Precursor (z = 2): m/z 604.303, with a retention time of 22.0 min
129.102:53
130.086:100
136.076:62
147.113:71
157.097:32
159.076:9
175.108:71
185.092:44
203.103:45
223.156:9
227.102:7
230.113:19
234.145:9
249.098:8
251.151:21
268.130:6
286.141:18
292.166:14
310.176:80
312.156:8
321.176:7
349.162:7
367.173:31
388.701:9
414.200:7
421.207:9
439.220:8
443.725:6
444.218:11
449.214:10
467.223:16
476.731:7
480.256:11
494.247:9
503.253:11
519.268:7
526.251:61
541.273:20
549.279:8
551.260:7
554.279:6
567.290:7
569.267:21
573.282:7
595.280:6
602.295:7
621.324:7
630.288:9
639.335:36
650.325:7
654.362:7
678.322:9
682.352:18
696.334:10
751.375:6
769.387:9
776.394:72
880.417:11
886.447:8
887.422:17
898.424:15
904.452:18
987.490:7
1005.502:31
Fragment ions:
  147.113 y1+
  310.176 y2+
  439.220 y3+
  526.251 y4+
  639.335 y5+
  776.394 y6+
  388.701 y6++
  904.452 y7+
  1005.502 y8+
  503.253 y8++
  203.103 b2+
  569.267 b5+
  682.352 b6+
  769.387 b7+
  898.424 b8+
  129.102 y1-H2O+
  130.086 y1-NH3+
  292.166 y2-H2O+
  421.207 y3-H2O+
  621.324 y5-H2O+
  886.447 y7-H2O+
  887.422 y7-NH3+
  443.725 y7-H2O++
  444.218 y7-NH3++
  987.490 y8-H2O+
  494.247 y8-H2O++
  185.092 b2-H2O+
  286.141 b3-H2O+
  414.200 b4-H2O+
  551.260 b5-H2O+
  751.375 b7-H2O+
  880.417 b8-H2O+
  175.108 a2+
  541.273 a5+
  654.362 a6+
  223.156 int HL-CO
  230.113 int TQ
  251.151 int HL
  349.162 int TQH-H2O
  367.173 int TQH
  467.223 int HLSE
  480.256 int TQHL
  136.076 immonium Y
Ranked matches:
1. TTTQHLSEYK 99%
Molecular formula: C52H82N14O19
Cleavages seen: 8 of 9
Protein: Titin (TTN, Q8WZ42)
Organism: Homo sapiens

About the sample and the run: The sample analysed here came from Homo sapiens. Sample conditions: clinical group: histologically normal; time: adult; material: heart; extract: basic reversed-phase peptide fractionation; method: basic reversed-phase fractionation, LTQ Orbitrap Elite; fraction: 08. Fragmentation mode: HCD.